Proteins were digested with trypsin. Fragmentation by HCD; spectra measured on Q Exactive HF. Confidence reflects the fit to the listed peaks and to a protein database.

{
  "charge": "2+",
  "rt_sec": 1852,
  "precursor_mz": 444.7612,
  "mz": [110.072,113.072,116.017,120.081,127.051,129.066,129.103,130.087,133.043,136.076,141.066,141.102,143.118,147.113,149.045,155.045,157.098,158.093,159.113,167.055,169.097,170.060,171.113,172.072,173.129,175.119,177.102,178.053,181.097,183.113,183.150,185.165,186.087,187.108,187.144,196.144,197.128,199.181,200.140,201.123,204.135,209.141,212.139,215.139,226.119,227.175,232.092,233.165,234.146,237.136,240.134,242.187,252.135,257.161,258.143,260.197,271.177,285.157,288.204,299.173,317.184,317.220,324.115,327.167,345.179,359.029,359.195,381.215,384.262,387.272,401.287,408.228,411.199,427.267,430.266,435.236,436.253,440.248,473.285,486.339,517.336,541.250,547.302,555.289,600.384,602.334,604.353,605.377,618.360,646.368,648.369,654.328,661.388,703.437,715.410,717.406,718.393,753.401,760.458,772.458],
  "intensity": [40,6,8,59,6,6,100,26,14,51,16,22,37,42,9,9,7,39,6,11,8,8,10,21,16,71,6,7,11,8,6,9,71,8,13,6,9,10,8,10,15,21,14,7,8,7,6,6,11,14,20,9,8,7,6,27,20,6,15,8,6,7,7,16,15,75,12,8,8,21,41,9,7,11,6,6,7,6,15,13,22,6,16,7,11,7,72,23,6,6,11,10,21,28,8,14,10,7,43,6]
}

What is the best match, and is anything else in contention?
  [+57.0215]-AGVSGSILK | fairly high

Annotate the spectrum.
147.11 y1, 260.20 y2, 517.34 y5, 703.44 y7, 760.46 y8, 129.07 b1, 186.09 b2, 285.16 b3, 129.10 y1-H2O, 130.09 y1-NH3, 242.19 y2-H2O, 411.20 b5-H2O, 158.09 a2, 257.16 a3, 436.25 precursor-NH3++

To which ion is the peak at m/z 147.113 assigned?
m/z 147.113 = y1; the last residue (K), charge 1+.

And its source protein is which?
Apolipophorin (GEV33_014302, A0A8J6LD42), residues 1702 to 1710.

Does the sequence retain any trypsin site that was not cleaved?
No, none.